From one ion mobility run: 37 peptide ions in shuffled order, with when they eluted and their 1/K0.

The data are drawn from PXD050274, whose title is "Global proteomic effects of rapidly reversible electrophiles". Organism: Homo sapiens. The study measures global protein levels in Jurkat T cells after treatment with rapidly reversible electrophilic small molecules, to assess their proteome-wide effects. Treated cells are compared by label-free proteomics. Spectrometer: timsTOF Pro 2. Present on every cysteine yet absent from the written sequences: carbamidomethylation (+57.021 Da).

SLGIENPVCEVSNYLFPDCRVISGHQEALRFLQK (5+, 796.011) RT 45.4 min; 1/K0 = 0.990
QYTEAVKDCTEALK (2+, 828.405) RT 22.9 min; 1/K0 = 1.095
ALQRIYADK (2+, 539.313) RT 18.9 min; 1/K0 = 0.899
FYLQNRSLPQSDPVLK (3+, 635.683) RT 30.8 min; 1/K0 = 0.873
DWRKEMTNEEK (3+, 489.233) RT 20.6 min; 1/K0 = 0.775
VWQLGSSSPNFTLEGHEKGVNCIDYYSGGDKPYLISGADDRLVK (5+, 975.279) RT 37.3 min; 1/K0 = 1.147
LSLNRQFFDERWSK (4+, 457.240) RT 32.2 min; 1/K0 = 0.741
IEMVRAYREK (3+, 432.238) RT 18.9 min; 1/K0 = 0.729
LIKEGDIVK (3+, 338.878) RT 21.3 min; 1/K0 = 0.716
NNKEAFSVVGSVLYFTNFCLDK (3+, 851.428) RT 49.7 min; 1/K0 = 1.105
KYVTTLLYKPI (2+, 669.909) RT 32.1 min; 1/K0 = 0.988
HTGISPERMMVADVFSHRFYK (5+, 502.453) RT 33.9 min; 1/K0 = 0.776
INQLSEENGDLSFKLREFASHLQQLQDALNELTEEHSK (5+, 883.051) RT 51.2 min; 1/K0 = 1.052
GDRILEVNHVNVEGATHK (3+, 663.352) RT 22.6 min; 1/K0 = 0.941
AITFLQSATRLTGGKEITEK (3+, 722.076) RT 32.8 min; 1/K0 = 0.982
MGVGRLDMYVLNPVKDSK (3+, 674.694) RT 34.2 min; 1/K0 = 0.942
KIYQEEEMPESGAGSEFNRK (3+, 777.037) RT 23.1 min; 1/K0 = 1.018
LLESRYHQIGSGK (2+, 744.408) RT 18.7 min; 1/K0 = 1.042
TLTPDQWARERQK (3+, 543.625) RT 22.0 min; 1/K0 = 0.818
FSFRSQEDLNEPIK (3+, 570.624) RT 28.8 min; 1/K0 = 0.851
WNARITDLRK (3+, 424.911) RT 23.0 min; 1/K0 = 0.720
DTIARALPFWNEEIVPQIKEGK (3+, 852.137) RT 41.6 min; 1/K0 = 0.975
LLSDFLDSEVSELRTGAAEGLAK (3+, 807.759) RT 46.0 min; 1/K0 = 0.965
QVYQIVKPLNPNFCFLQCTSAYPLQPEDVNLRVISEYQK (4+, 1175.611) RT 45.1 min; 1/K0 = 0.986
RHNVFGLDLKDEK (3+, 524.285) RT 24.6 min; 1/K0 = 0.850
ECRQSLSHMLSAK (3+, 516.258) RT 21.7 min; 1/K0 = 0.812
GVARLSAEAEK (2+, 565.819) RT 16.9 min; 1/K0 = 0.901
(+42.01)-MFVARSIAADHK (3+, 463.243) RT 32.8 min; 1/K0 = 0.761
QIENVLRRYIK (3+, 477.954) RT 29.3 min; 1/K0 = 0.746
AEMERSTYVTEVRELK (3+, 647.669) RT 25.2 min; 1/K0 = 0.941
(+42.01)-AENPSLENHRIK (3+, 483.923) RT 19.9 min; 1/K0 = 0.763
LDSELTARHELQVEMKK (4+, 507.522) RT 24.6 min; 1/K0 = 0.787
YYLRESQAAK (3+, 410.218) RT 17.6 min; 1/K0 = 0.724
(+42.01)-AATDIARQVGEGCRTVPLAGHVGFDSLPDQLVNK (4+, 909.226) RT 39.8 min; 1/K0 = 0.978
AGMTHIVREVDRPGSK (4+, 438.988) RT 18.8 min; 1/K0 = 0.762
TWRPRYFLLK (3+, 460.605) RT 30.5 min; 1/K0 = 0.819
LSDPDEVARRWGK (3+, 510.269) RT 24.3 min; 1/K0 = 0.776